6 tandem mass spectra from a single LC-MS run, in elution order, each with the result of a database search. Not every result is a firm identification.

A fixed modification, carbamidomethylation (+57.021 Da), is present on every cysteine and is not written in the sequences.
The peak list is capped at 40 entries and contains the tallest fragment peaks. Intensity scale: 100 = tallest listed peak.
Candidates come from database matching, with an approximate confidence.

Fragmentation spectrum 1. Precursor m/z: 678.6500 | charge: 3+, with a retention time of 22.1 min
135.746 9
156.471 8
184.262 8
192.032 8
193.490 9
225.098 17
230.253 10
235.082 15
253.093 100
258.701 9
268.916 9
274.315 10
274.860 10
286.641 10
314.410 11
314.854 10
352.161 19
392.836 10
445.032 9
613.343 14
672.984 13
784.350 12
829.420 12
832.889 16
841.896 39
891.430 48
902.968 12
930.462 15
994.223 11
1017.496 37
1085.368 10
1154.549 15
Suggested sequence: DHVGQNTQHSTTDSHISR(+14.02)
Match confidence: 30%
Could also be: DHVGQNTQHSTTD(+14.02)SHISR (confidence 5%); anything else (confidence 65%)
Assigned peaks (best match): [(253.093, "b2"), (891.430, "y16²⁺"), (841.896, "y15²⁺"), (1017.496, "y9"), (352.161, "b3"), (225.098, "a2"), (832.889, "y15-H2O²⁺"), (1154.549, "y10"), (235.082, "b2-H2O"), (930.462, "y8"), (613.343, "y5"), (672.984, "precursor-NH3³⁺"), (829.420, "y7")]

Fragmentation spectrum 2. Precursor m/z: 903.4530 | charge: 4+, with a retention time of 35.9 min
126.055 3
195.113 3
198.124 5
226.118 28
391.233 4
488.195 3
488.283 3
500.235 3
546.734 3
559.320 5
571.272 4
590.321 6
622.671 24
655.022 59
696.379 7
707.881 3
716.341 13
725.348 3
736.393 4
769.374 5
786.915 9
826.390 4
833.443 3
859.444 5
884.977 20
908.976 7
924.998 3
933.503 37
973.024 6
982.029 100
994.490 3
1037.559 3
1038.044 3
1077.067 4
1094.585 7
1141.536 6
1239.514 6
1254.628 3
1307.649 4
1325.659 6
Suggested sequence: TSELS(+79.97)PQTSVELAPQPPPVTGPIGSGVAHHANQVK
Match confidence: 60%
Could also be: TS(+79.97)ELSPQTSVELAPQPPPVTGPIGSGVAHHANQVK (confidence 10%); T(+79.97)SELSPQTSVELAPQPPPVTGPIGSGVAHHANQVK (confidence 10%); anything else (confidence 20%)
Assigned peaks (best match): [(982.029, "y20²⁺"), (655.022, "y20³⁺"), (933.503, "y19²⁺"), (226.118, "int. PQ"), (622.671, "y19³⁺"), (884.977, "y18²⁺"), (786.915, "y16²⁺"), (1094.585, "y22²⁺"), (696.379, "y6"), (1239.514, "b11"), (1141.536, "b11-H3PO4"), (1325.659, "b13-H3PO4"), (973.024, "y20-H2O²⁺"), (590.321, "y18³⁺"), (198.124, "int. PQ-CO"), (559.320, "y5"), (736.393, "y15²⁺"), (826.390, "b8-H3PO4"), (391.233, "int. PPPV"), (833.443, "y7"), (488.283, "y4"), (725.348, "b7-H3PO4"), (195.113, "int. PP"), (500.235, "b5-H3PO4"), (1254.628, "b12-H3PO4"), (707.881, "y14²⁺"), (924.998, "y19-NH3²⁺")]

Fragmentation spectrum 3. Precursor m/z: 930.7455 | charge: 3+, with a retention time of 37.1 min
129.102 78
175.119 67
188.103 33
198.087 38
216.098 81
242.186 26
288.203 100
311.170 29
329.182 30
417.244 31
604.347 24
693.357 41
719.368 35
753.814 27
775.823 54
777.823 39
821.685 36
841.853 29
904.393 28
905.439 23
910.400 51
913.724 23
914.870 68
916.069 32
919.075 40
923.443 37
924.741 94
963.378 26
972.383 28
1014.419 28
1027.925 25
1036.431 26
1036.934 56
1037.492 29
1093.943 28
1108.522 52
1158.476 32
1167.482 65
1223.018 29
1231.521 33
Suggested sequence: NTLKFDKDYDFEQANTEFEELR and a calcium ion in place of two protons (+37.947 Da), position not fixed by the fragments
Match confidence: 90%
Assigned peaks: [(288.203, "y2"), (924.741, "precursor-H2O³⁺"), (216.098, "b2"), (914.870, "y14²⁺"), (175.119, "y1"), (1167.482, "y18²⁺"), (1036.934, "y16²⁺ isotope"), (775.823, "y12²⁺"), (1108.522, "y9"), (693.357, "y5"), (777.823, "b12²⁺"), (198.087, "b2-H2O"), (923.443, "y7"), (719.368, "b6"), (1231.521, "y19²⁺"), (188.103, "a2"), (1158.476, "y18-H2O²⁺"), (417.244, "y3"), (329.182, "b3"), (311.170, "b3-H2O"), (841.853, "b13²⁺"), (1037.492, "y8"), (1223.018, "y19-NH3²⁺"), (972.383, "y15²⁺"), (1093.943, "y17²⁺"), (242.186, "int. LK"), (963.378, "y15-H2O²⁺"), (1036.431, "y16²⁺"), (1027.925, "y16-NH3²⁺"), (604.347, "b5"), (905.439, "y7-H2O")]

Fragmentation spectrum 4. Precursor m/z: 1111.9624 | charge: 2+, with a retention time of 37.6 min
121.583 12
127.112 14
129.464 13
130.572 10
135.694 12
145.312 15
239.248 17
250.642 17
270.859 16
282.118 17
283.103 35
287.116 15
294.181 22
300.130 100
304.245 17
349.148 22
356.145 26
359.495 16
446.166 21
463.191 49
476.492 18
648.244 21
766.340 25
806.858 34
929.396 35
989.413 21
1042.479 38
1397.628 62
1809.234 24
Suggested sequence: NGQYMACPEELYDNNEFK selected as M+1
Match confidence: 90%
Mods: only the fixed ones
Order not fixed by the main ion series: N1-Q3, M5-C7, P8-E10, D13-E16, F17-K18
Assigned peaks: [(300.130, "b3"), (1397.628, "y11"), (463.191, "b4"), (1042.479, "y8"), (283.103, "b3-NH3"), (929.396, "y7"), (356.145, "int. PEE"), (766.340, "y6"), (349.148, "int. GQY"), (294.181, "y2"), (446.166, "b4-NH3"), (648.244, "b6-NH3"), (282.118, "b3-H2O")]

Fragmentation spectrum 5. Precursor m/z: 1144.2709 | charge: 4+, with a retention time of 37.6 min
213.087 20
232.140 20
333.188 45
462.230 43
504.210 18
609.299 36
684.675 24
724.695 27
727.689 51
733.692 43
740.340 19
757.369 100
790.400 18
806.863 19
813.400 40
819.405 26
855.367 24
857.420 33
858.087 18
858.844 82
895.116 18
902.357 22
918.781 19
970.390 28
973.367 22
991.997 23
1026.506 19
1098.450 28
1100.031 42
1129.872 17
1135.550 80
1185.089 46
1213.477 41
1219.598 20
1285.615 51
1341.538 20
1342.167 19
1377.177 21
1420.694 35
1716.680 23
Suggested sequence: HLVTHHHHRPLNGDMSLSEAVSNISSPDYQDQDDMFETGR selected as M+1
Match confidence: 90%
Mods: none
Order not fixed by the main ion series: H1-L17, S18-E19, P27-Y29, G39-R40
Assigned peaks: [(757.369, "b20³⁺"), (858.844, "y14²⁺"), (1135.550, "b20²⁺"), (1285.615, "b23²⁺"), (1185.089, "b21²⁺"), (333.188, "y3"), (733.692, "b19³⁺"), (462.230, "y4"), (1100.031, "b19²⁺"), (1213.477, "y10"), (609.299, "y5"), (1420.694, "b26-NH3²⁺"), (857.420, "b23³⁺"), (970.390, "y8"), (1098.450, "y9"), (819.405, "b22³⁺"), (855.367, "y7"), (1716.680, "y14"), (991.997, "b17²⁺"), (902.357, "y15²⁺"), (1377.177, "b25-NH3²⁺"), (213.087, "int. PD"), (1219.598, "b22-H2O²⁺"), (232.140, "y2"), (1341.538, "y11"), (740.340, "y6"), (1342.167, "b24²⁺"), (1026.506, "b18-H2O²⁺"), (790.400, "b21³⁺"), (895.116, "b24³⁺"), (504.210, "int. PDYQ")]

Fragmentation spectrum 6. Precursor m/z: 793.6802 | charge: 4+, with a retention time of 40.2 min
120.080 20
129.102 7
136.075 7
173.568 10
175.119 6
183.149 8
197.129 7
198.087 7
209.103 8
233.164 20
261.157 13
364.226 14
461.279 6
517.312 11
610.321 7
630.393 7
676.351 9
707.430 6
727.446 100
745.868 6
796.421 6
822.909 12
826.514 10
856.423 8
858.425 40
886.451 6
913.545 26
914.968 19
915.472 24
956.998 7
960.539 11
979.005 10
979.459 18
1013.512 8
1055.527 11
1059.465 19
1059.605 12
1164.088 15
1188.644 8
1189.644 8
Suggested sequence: VTNYQLHFRPTDTAALQSTLSVPLGVVSR selected as M+1
Match confidence: 90%
Mods: none
Order not fixed by the main ion series: V1-H7, F8-A14, S18-L20, G25-S28
Assigned peaks: [(727.446, "y7"), (858.425, "b15²⁺"), (913.545, "y9"), (915.472, "b16²⁺ isotope"), (120.080, "imm F"), (914.968, "b16²⁺"), (1164.088, "b21-H2O²⁺"), (364.226, "y7²⁺"), (822.909, "b14²⁺"), (517.312, "y5"), (979.005, "b17²⁺"), (826.514, "y8"), (856.423, "b7"), (1013.512, "b18-H2O²⁺"), (630.393, "y6"), (610.321, "b16³⁺"), (197.129, "int. VP"), (136.075, "imm Y"), (175.119, "y1")]

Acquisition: The proteins had been digested by trypsin. Instrument used: Orbitrap Fusion.